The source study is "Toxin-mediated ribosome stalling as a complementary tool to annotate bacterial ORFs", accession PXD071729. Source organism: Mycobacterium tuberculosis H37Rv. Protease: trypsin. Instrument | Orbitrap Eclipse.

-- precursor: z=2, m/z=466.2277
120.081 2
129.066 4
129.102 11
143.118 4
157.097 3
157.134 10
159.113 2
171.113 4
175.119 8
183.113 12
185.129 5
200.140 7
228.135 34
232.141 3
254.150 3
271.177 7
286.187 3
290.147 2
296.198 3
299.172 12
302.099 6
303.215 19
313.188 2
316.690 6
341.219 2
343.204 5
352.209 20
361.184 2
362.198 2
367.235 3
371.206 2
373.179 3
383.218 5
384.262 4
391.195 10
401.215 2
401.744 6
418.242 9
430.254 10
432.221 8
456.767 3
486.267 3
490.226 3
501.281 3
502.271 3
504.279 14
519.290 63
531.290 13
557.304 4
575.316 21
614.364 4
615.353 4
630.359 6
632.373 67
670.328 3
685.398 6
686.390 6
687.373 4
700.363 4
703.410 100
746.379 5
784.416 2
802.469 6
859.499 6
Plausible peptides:
  N(deam)GEVVAEGR 0.90
Chemical formula: C37H62N12O16
Calculated monoisotopic mass: 930.4407 Da
Cleavages seen: 6 of 8
Protein: Probable hydratase (hsaE, I6XHH5)
Residues: 189-197
Taxon: Mycobacterium tuberculosis
Residues the ladder does not order: N1-E3
Peak assignments:
| m/z | ion |
|---|---|
| 531.29 | y5 |
| 432.22 | y4 |
| 175.12 | y1 |
| 302.10 | b3 |
| 630.36 | y6 |
| 232.14 | y2 |
| 361.18 | y3 |